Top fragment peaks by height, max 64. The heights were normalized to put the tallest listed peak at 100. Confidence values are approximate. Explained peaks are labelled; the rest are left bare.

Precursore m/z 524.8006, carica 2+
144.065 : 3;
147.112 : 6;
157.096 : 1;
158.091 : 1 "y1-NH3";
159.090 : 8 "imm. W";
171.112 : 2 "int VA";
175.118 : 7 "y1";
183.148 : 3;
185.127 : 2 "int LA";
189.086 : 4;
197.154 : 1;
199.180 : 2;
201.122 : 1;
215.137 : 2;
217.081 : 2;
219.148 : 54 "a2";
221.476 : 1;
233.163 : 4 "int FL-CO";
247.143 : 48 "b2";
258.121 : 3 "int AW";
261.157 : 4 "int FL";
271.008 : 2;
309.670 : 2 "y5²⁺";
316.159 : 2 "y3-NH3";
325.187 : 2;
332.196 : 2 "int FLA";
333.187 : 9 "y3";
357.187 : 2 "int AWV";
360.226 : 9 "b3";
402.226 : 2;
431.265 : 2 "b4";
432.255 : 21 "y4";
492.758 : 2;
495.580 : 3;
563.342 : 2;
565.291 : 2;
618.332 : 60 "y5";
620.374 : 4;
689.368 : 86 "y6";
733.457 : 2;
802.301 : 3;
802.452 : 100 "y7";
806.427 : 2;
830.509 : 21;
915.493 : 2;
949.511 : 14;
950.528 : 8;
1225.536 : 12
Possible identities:
  VFLAWVASR (confident)
Calculated mass: 1047.5866 Da
From protein: TOX high mobility group box family member 4 (TOX4, O94842)
Observed mass: 1047.587 Da
Order not fixed by the main ion series: V1-F2, A7-S8

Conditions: Taxonomy: Homo sapiens. The sample: strain: HCT116; material: cells; treatment: doxorubicin and biotin; dose: doxorubicin 1 µM; biotin 50 µM; time: 24 h; medium: McCoy's 5A with dialyzed FBS; extract: streptavidin enrichment of biotinylated proteins. The digesting enzyme was trypsin. MS instrument: Q Exactive. The peak lists were processed by MaxQuant, which moves fragments of known charge to their 1+ m/z.